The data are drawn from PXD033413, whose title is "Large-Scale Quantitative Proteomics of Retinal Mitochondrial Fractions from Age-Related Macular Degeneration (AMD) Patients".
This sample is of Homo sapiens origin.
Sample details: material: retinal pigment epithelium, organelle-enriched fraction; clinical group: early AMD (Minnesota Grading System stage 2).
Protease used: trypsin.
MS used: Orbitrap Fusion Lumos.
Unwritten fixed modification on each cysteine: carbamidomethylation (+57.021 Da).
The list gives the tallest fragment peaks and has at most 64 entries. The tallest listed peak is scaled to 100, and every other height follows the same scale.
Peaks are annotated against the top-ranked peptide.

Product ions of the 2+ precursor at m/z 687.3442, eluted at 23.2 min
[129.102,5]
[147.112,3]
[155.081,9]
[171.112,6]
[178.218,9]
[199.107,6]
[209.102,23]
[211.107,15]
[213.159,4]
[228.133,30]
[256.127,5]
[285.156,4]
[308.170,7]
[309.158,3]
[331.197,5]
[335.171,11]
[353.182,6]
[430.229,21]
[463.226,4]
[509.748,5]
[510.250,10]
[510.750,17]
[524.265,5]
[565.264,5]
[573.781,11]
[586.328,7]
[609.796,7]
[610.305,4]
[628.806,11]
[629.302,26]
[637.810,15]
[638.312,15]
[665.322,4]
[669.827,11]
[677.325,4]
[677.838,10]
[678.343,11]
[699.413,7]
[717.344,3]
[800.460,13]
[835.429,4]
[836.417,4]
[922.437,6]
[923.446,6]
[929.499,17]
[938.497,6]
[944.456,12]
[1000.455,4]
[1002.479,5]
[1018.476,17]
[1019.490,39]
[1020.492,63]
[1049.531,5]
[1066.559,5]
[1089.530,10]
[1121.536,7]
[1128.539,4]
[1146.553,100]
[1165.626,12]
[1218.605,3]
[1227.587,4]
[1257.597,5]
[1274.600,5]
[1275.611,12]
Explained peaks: y1 147.112, y4 430.229, y5 586.328, y6 699.413, y7 800.460, y8 929.499, y9 1089.530, y10 1146.553, y10++ 573.781, y11++ 637.810, b2 228.133, b3 285.156, b8 944.456, y1-H2O 129.102, y10-H2O 1128.539, y10-NH3++ 565.264, y11-NH3 1257.597, y11-H2O++ 628.806, y11-NH3++ 629.302, b2-NH3 211.107, p-H2O++ 678.343, PG internal 155.081, y11++ isotope 638.312
Likeliest peptide: VQGCETLRPGEK (prob. 99%)
Mods: only the fixed ones | Molecular formula: C56H96N18O20S | Intensity explained: 49% | Cleavages seen: 9 of 11 | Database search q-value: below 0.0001 | Source protein: Semaphorin-4A (SEMA4A, Q9H3S1) | Location: 716-727 | Observed mass: 1372.674 Da | Residues whose order the peaks leave open: P9-E11
Apparently also in the isolation window: AHVQEVAQHNLK (2+, m/z 687.37): b2 209.102, b3 308.170, y8 938.497, y9 1066.559, y10 1165.626